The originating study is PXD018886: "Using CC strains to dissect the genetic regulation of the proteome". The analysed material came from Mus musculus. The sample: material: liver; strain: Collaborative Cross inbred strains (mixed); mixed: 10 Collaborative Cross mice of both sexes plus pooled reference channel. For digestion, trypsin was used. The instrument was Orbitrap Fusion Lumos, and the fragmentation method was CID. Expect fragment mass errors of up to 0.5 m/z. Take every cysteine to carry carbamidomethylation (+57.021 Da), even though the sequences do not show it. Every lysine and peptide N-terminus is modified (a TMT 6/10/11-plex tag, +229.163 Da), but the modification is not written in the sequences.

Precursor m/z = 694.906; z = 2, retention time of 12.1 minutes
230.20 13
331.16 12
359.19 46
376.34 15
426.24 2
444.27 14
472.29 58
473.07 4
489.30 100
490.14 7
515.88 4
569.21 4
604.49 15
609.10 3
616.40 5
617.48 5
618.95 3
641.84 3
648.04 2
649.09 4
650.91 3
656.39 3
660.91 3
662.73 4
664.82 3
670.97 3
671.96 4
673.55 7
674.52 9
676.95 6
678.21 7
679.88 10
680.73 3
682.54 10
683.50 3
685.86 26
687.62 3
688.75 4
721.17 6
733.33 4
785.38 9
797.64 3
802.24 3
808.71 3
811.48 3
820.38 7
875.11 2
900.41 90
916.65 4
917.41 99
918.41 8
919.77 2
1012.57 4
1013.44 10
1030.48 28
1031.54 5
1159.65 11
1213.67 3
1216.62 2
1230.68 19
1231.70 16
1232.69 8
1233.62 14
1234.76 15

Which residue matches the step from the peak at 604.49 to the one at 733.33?
For a gap of 128.84, the match is glutamate (E), with residue mass 129.04.

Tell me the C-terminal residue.
K, lysine.

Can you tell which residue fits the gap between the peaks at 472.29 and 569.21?
A difference of 96.92 is observed; it matches proline (P), residue mass 97.05.

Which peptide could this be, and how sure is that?
ELPSEDLK - 99%

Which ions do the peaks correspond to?
331.16 = a1, 359.19 = b1, 376.34 = y1, 444.27 = a2, 472.29 = b2, 489.30 = y2, 490.14 = y2 13C, 515.88 = y7 2+, 569.21 = b3, 604.49 = y3, 656.39 = b4, 685.86 = precursor-H2O 2+, 733.33 = y4, 785.38 = b5, 820.38 = y5, 900.41 = b6, 917.41 = y6, 918.41 = y6 13C, 1012.57 = y7-H2O, 1013.44 = b7, 1030.48 = y7, 1031.54 = y7 13C